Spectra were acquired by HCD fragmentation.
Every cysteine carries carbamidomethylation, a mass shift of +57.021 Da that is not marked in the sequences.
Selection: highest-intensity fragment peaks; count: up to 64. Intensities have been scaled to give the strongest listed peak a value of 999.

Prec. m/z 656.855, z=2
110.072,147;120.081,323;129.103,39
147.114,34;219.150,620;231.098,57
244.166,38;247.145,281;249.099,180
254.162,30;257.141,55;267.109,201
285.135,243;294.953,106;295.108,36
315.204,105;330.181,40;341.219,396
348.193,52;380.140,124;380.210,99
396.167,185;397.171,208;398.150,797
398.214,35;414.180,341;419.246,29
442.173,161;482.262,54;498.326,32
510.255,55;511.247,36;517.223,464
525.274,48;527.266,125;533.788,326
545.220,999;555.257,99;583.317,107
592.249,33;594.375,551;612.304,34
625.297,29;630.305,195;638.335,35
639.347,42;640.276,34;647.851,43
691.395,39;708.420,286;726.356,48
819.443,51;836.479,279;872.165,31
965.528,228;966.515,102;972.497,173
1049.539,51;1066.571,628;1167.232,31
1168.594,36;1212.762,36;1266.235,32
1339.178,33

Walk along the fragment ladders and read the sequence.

At charge 2+, a precursor m/z of 656.855 gives a neutral mass of 1311.695 Da.

y ions read from the C-terminal end; the starting point is water plus a proton (19.018):
y1 147.114: +128.096 = K
y2 244.166: +97.052 = P
y3 341.219: +97.053 = P
y5 594.375: +253.156 = a gap, perhaps P + R
y6 708.420: +114.045 = N
y7 836.479: +128.059 = Q
y8 965.528: +129.049 = E
y9 1066.571: +101.043 = T
The last y ion falls 246.13 short of MH+, which corresponds to a gap, perhaps F + V

Reading from the N-terminal end, the b series starts at a proton (1.007):
b2 247.145: +246.138 = a gap, perhaps F + V
b3 348.193: +101.048 = T
b? 972.497: +624.304 = residues not identified by this step
From the last b ion to the whole peptide (MH+ - H2O): 322.20 = residues not identified by this step

Partial sequence: [gap 246.138]TEQN[gap 253.156]PPK.

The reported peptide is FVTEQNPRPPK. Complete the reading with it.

Gap 246.138 -> FV (246.137)
Gap 253.156 -> PR (253.154)
Whole peptide: calculated 1311.694 Da, measured 1311.695.

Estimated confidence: firm
Identified fragments:
147.114  y1
244.166  y2
341.219  y3
594.375  y5
708.420  y6
836.479  y7
965.528  y8
1066.571  y9
533.788  y9++
583.317  y10++
247.145  b2
348.193  b3
972.497  b8
129.103  y1-H2O
691.395  y6-NH3
819.443  y7-NH3
1049.539  y9-NH3
525.274  y9-NH3++
330.181  b3-H2O
219.150  a2
647.851  prec-H2O++
231.098  int TE
254.162  int PR
120.081  imm(F)